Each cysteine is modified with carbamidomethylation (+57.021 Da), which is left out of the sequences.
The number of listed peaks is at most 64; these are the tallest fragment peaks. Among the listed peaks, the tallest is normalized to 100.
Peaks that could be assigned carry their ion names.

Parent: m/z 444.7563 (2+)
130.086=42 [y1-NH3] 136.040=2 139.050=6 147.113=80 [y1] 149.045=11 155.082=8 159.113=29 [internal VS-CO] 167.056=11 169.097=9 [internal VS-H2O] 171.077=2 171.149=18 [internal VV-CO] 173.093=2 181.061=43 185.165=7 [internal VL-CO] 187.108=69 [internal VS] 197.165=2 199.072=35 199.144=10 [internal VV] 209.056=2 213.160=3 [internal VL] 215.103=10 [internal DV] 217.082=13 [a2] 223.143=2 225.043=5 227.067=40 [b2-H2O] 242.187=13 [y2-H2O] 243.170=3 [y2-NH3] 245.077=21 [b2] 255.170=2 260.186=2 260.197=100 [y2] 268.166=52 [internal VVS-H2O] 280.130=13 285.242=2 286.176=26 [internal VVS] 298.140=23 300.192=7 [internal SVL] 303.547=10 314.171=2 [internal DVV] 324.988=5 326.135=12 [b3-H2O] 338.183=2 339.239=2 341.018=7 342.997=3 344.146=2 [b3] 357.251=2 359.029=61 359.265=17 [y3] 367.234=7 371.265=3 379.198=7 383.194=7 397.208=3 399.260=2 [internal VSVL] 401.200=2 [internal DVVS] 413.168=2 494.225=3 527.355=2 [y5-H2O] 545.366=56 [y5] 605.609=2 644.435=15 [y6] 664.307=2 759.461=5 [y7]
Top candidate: EDVVSVLK (confident, 98%)
Modifications: none | Calculated monoisotopic mass: 887.4964 Da | Organism: Equus caballus | Observed mass: 887.498 Da | Residues the ladder does not order: V4-S5

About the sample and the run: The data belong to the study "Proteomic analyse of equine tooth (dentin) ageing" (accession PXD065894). Sample organism: Equus caballus. Sample conditions: material: dentin. Proteolysis: trypsin. Note that the instrument was Q Exactive HF.